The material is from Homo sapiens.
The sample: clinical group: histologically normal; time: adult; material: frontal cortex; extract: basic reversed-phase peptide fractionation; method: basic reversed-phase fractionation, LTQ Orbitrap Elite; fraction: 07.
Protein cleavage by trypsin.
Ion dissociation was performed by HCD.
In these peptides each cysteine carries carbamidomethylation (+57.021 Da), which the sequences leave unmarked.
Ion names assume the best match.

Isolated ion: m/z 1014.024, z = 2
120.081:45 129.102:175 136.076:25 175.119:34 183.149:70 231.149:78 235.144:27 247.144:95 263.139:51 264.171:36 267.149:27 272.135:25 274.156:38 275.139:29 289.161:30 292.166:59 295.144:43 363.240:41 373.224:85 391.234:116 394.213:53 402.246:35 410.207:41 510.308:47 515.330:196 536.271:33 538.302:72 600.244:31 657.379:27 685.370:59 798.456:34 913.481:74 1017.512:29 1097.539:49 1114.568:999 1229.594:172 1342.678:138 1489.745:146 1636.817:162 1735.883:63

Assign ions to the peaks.
  120.081 immonium F
  136.076 immonium Y
  175.119 y1
  235.144 internal YV-CO
  247.144 internal VF
  263.139 internal YV
  264.171 a2
  267.149 internal FF-CO
  272.135 y2-NH3
  274.156 b2-H2O
  275.139 b2-NH3
  289.161 y2
  292.166 b2
  295.144 internal FF
  363.240 a3
  373.224 b3-H2O
  391.234 b3
  394.213 internal VFF
  402.246 y3
  410.207 internal YVF
  510.308 a4
  515.330 y4
  538.302 b4
  600.244 internal PCNLD
  657.379 a5
  685.370 b5
  798.456 b6
  913.481 b7
  1017.512 y8
  1097.539 y9-NH3
  1114.568 y9
  1229.594 y10
  1342.678 y11
  1489.745 y12
  1636.817 y13
  1735.883 y14

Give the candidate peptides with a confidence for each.
KYVFFLDPCNLDLINR, probability 99%

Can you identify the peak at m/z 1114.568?
The signal at m/z 1114.568 is annotated y9: the last 9 residues (PCNLDLINR), charge 1+.

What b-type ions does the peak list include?
b2, b3, b4, b5, b6 and b7.

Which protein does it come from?
Choline transporter-like protein 1 (SLC44A1, Q8WWI5), residues 90 to 105.